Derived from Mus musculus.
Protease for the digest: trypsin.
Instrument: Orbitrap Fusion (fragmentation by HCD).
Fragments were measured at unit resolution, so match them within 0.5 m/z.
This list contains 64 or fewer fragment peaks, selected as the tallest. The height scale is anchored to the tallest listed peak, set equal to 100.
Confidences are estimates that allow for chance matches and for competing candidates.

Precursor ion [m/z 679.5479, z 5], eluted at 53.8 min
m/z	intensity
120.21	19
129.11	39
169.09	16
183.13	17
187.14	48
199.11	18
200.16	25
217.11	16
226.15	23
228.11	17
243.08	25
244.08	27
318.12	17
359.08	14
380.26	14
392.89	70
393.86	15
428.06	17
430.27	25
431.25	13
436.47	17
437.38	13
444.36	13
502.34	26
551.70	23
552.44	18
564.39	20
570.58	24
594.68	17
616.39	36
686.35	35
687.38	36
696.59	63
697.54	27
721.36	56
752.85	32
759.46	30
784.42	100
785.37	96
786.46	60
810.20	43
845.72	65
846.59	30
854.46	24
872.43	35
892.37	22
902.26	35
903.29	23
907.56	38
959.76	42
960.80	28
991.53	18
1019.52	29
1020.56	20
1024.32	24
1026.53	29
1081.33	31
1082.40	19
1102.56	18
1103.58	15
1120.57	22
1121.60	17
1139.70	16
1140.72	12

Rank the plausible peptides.
NQGRTEVSFTLNEDLANIHDIGGKPASVSAPR
Est. probability: 99%

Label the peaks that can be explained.
120.21	F immonium
226.15	b2-NH3
243.08	b2
392.89	y8^2+
430.27	y4
570.58	y12^2+
616.39	y6
686.35	b6
687.38	y7
696.59	y14^2+
721.36	y21^3+
784.42	y8
810.20	y16^2+
845.72	y17^2+
854.46	b8-H2O
872.43	b8
902.26	y18^2+
959.76	y19^2+
991.53	a9
1019.52	b9
1020.56	b9 isotope
1024.32	y20^2+
1026.53	y11
1081.33	y21^2+
1102.56	b10-H2O
1103.58	b10-H2O isotope
1120.57	b10
1139.70	y12
1140.72	y12 isotope